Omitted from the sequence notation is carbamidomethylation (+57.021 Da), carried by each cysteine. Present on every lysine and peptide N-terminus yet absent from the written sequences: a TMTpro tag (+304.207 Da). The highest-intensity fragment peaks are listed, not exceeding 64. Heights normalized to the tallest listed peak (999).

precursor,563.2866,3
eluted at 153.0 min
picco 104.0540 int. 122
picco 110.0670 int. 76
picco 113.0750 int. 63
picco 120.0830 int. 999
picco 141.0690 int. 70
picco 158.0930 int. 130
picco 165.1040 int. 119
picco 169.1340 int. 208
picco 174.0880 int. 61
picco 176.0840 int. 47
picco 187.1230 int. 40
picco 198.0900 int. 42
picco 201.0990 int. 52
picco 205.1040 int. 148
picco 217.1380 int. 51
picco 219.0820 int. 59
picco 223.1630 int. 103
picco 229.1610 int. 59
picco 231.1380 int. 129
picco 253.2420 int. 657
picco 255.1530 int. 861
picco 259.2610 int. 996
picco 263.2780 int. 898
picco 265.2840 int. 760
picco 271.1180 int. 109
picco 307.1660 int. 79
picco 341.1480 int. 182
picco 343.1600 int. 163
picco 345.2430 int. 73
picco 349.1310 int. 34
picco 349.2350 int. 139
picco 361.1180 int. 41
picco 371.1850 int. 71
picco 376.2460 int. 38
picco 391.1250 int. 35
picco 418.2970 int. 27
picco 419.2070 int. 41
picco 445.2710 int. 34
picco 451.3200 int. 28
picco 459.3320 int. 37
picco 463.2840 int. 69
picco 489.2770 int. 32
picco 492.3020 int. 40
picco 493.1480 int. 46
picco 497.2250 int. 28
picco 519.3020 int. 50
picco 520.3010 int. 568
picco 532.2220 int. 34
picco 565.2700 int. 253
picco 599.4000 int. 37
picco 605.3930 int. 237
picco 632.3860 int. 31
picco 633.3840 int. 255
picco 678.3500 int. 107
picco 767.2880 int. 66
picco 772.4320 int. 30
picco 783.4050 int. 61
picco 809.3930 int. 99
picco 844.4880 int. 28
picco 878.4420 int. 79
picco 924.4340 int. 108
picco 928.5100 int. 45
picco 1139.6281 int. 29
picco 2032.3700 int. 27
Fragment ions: 565.2700 = y4, 678.3500 = y5 +L, 809.3930 = y6 +M, 924.4340 = y7 +D, 376.2460 = b1 +A, 463.2840 = b2 +S, 520.3010 = b3 +G, 633.3840 = b4 +I, 158.0930 = y1-NH3, 445.2710 = b2-H2O, 492.3020 = a3, 605.3930 = a4, 104.0540 = immonium M, 120.0830 = immonium F
Proposed peptide: ASGIMDMLFQDR
Confidence in the match: high
PTMs: only the fixed ones
Molecular formula: C66[13C]7H119N17[15N]2O22S2
Monoisotopic mass: 1686.8394 Da
Bond coverage: 8 of 11
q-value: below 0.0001
Observed mass: 1686.838 Da
Residues whose order the peaks leave open: F9-R12

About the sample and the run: The sample originates from Cricetulus griseus. Experimental condition: run type: fraction series; strain: CHO-K1 GS; material: cells; extract: tryptic peptides, high pH reversed-phase fraction; fraction: fraction 3. Digestion was done with trypsin. Instrument: timsTOF Pro.